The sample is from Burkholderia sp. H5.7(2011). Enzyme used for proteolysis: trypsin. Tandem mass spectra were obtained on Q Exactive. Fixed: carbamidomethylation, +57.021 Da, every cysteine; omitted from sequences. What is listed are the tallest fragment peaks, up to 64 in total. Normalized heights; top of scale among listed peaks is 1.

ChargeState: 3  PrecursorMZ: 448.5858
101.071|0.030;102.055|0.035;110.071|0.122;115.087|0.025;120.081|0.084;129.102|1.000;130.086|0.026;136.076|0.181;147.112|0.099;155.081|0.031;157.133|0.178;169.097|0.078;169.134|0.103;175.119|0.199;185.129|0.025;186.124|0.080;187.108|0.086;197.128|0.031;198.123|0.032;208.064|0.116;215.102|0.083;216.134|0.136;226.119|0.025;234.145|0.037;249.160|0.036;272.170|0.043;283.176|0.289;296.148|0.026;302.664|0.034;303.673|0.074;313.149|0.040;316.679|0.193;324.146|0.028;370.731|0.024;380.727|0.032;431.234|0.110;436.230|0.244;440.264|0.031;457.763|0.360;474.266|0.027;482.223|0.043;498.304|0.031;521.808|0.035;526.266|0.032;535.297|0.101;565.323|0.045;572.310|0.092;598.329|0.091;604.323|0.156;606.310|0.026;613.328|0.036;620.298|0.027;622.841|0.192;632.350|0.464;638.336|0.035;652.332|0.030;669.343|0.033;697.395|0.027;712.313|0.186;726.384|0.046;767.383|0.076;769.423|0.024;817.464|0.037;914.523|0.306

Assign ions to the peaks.
y1+ at 175.12, y3+ at 436.23, y4+ at 535.30, y5+ at 632.35, y5++ at 316.68, y6++ at 380.73, y7+ at 817.46, y8+ at 914.52, y8++ at 457.76, y9++ at 521.81, y10++ at 565.32, y11++ at 622.84, b2+ at 215.10, a2+ at 187.11, int. KPG at 283.18, imm(F) at 120.08

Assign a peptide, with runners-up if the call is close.
VDSKPGKPVFNR
Confidence: very high, 99%

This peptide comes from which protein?
Glutamine--tRNA ligase (glnS, A0AAQ0FIU2, Burkholderia cepacia), residues 546 to 557 (other genes whose proteins hold it: 1).

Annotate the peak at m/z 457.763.
The peak at m/z 457.763 belongs to y8++, i.e. the last 8 residues (PGKPVFNR), charge 2+.

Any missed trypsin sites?
None were missed.